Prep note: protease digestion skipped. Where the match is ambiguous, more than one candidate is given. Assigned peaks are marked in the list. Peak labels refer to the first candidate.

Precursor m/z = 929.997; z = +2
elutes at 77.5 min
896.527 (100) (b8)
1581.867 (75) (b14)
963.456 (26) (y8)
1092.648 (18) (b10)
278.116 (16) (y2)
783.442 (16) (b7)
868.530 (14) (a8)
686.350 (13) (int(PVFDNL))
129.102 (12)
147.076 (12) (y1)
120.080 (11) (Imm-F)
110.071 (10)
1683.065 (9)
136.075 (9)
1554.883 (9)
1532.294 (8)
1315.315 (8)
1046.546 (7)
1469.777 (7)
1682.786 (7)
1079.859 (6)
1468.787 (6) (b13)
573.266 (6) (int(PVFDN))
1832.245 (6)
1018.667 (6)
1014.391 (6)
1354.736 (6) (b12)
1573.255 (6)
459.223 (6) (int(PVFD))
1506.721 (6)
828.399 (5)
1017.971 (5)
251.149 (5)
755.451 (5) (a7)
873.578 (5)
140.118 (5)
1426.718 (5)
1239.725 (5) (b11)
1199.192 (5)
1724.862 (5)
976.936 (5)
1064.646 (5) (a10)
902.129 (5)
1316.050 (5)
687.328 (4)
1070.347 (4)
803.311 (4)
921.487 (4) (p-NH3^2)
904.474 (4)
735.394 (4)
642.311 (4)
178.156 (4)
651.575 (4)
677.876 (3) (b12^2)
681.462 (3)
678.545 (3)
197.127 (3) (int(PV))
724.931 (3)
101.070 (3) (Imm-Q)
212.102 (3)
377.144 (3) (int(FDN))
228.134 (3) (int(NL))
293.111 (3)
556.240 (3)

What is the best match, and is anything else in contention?
RISVNNVLPVFDNLMQ, 0.99

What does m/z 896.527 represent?
The peak at m/z 896.527 belongs to b8, i.e. the first 8 residues (RISVNNVL), charge 1+.